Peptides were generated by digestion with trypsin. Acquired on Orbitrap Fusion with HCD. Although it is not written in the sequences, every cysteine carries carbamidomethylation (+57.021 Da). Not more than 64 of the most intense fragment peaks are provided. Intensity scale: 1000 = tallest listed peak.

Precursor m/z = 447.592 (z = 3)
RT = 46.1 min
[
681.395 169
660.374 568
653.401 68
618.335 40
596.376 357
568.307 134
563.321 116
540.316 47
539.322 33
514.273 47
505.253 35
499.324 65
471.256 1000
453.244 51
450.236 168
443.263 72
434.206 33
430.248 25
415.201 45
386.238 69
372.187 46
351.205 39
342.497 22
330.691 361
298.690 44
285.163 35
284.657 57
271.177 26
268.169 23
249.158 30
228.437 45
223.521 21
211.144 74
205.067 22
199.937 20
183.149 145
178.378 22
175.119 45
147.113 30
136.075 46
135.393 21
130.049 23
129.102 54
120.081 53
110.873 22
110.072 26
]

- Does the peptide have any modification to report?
  Yes. Mods: oxidation on M11.

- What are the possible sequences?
  KADGVPLPIGM(+15.99)VK
ID confidence: 0.99

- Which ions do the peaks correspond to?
    471.256 b5
  660.374 y6
  330.691 y6^2+
  596.376 y6-CH4SO
  681.395 b7
  450.236 y4
  183.149 int(PL-CO)
  568.307 b6
  563.321 y5
  211.144 int(PL)
  443.263 a5
  386.238 y4-CH4SO
  653.401 a7
  499.324 y5-CH4SO
  284.657 b6^2+
  129.102 y1-H2O
  453.244 b5-H2O
  540.316 a6
  372.187 b4
  415.201 int(PIGM(+15.99))
  298.690 y6-CH4SO^2+
  147.113 y1

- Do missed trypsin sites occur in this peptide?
  1 left uncut: after K1.

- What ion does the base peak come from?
  The ion at m/z 471.256 is b5, corresponding to the first 5 residues (KADGV), charge 1+.

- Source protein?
  Intercellular adhesion molecule 1 (Icam1, Q00238), residues 445 to 457.

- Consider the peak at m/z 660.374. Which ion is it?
  m/z 660.374 represents y6, namely the last 6 residues (PIGMVK), charge 1+.